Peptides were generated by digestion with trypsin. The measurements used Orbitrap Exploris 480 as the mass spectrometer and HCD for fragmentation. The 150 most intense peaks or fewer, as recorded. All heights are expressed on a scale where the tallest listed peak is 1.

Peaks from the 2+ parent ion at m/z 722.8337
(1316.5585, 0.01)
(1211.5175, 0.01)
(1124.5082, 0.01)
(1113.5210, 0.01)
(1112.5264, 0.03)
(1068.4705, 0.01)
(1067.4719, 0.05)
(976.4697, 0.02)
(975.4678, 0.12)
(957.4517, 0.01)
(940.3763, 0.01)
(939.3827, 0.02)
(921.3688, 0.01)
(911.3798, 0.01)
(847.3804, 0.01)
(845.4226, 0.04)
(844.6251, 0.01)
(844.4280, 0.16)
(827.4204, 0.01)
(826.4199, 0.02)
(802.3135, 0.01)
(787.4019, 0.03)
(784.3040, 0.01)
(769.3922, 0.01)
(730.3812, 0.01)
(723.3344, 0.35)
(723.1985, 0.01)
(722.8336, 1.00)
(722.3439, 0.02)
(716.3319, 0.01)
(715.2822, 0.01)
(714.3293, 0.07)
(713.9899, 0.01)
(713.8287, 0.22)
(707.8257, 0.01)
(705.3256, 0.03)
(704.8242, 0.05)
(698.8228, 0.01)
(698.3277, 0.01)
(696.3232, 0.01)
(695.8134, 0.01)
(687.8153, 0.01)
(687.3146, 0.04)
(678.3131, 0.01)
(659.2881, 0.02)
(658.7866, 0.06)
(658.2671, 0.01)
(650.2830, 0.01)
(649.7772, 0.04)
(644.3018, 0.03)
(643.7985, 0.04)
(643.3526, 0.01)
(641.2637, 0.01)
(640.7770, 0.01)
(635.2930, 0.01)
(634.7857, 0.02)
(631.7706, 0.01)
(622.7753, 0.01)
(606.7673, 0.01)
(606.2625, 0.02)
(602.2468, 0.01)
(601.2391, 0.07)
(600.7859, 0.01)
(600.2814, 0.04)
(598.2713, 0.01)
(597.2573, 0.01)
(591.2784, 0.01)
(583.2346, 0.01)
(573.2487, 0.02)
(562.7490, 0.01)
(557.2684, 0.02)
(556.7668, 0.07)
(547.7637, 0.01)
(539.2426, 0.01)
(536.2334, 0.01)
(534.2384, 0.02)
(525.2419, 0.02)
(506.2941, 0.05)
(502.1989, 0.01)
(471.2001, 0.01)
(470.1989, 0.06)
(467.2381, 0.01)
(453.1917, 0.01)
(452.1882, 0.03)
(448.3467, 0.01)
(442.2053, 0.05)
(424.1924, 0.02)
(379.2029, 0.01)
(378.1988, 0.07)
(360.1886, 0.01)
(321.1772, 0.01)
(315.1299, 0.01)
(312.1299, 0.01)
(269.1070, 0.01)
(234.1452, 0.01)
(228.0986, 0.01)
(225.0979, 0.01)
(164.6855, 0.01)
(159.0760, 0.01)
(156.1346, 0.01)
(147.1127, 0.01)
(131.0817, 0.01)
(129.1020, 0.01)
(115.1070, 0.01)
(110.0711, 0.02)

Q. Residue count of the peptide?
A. 15 residues.

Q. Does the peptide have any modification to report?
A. No, none.

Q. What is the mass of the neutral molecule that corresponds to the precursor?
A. 1443.653 Da, i.e. (m/z − 1.00728) × 2.

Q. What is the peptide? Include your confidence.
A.
1. ASSSHMGGSHKGSSK - very high, 99%

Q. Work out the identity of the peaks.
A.
- immonium H, 110.0711
- y1-H2O+, 129.1020
- a2+, 131.0817
- y1+, 147.1127
- b2+, 159.0760
- internal SH, 225.0979
- b3-H2O+, 228.0986
- y2+, 234.1452
- internal HM, 269.1070
- internal SSH, 312.1299
- b4-H2O+, 315.1299
- y3+, 321.1772
- y4-H2O+, 360.1886
- y4+, 378.1988
- y4+ isotope, 379.2029
- a5+, 442.2053
- b5-H2O+, 452.1882
- b5-H2O+ isotope, 453.1917
- b5+, 470.1989
- b5+ isotope, 471.2001
- y5+, 506.2941
- b11++, 534.2384
- y11-H2O++, 547.7637
- y11++, 556.7668
- y11++ isotope, 557.2684
- b12++, 562.7490
- a6+, 573.2487
- b6-H2O+, 583.2346
- y12-H2O++, 591.2784
- b13-H2O++, 597.2573
- y12++, 600.2814
- y12++ isotope, 600.7859
- b6+, 601.2391
- b6+ isotope, 602.2468
- b13++, 606.2625
- b13++ isotope, 606.7673
- b14-H2O++, 640.7770
- b14-NH3++, 641.2637
- y6+, 643.3526
- y13++, 643.7985
- y13++ isotope, 644.3018
- b14++, 649.7772
- b14++ isotope, 650.2830
- b7+, 658.2671
- y14-H2O++, 678.3131
- y14++, 687.3146
- y14++ isotope, 687.8153
- p-H2O++, 713.8287
- p-H2O++ isotope, 714.3293
- b8+, 715.2822
- p++, 722.8336
- p++ isotope, 723.3344
- y7+, 730.3812
- y8-H2O+, 769.3922
- b9-H2O+, 784.3040
- y8+, 787.4019
- b9+, 802.3135
- y9-H2O+, 826.4199
- y9-H2O+ isotope, 827.4204
- y9+, 844.4280
- a10+, 911.3798
- b10-H2O+, 921.3688
- b10+, 939.3827
- y10-H2O+, 957.4517
- y10+, 975.4678
- y10+ isotope, 976.4697
- b11+, 1067.4719
- b11+ isotope, 1068.4705
- y11+, 1112.5264
- y11+ isotope, 1113.5210
- b13+, 1211.5175

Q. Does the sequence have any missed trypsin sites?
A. Missed sites: 1, after K11.

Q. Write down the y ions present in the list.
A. y1, y2, y3, y4, y5, y6, y7, y8, y9, y10, y11, y12, y13 and y14.